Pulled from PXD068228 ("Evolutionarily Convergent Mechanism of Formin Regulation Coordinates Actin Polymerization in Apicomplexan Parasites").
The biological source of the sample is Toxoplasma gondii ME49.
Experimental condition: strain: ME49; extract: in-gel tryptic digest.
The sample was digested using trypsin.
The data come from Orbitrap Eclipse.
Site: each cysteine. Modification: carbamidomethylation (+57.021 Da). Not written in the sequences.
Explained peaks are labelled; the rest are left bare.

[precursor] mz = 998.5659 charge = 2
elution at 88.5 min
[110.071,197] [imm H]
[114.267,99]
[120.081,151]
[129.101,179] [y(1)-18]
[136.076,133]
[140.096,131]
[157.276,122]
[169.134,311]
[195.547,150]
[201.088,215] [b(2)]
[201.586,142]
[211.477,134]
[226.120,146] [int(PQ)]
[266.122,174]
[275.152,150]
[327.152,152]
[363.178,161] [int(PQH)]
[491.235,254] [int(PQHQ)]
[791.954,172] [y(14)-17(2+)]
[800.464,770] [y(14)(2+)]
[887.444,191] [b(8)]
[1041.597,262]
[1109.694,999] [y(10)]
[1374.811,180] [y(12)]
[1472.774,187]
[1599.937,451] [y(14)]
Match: EAPVPQHQPLVQLLEAVK, probability 0.60
Observed mass: 1995.117 Da